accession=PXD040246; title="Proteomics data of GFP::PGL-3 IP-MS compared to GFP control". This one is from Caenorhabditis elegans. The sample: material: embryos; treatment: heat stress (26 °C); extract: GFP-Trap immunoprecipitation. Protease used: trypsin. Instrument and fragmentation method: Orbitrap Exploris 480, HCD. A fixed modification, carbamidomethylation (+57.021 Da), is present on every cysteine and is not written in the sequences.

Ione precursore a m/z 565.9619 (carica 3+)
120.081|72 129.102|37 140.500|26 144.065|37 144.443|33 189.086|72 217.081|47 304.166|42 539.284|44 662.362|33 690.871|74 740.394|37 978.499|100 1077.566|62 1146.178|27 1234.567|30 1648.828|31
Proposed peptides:
- DTVGFVVGDKNLFER	90%
Modifications: none
Calculated mass: 1694.8628 Da
Bond coverage: 6 of 14
Source protein: DUF7596 domain-containing protein (CELE_T03G6.1, Q22128)
Protein positions: 163-177
Measured neutral mass: 1694.864 Da
Residues the ladder does not order: D1-T2, F5-V6, G8-F13, E14-R15
Fragment ions: {"Imm-F": 120.08, "a2": 189.09, "b2": 217.08, "y2": 304.17, "y9++": 539.28, "y11++": 662.36, "y12++": 690.87, "y13++": 740.39, "y8": 978.50, "y9": 1077.57}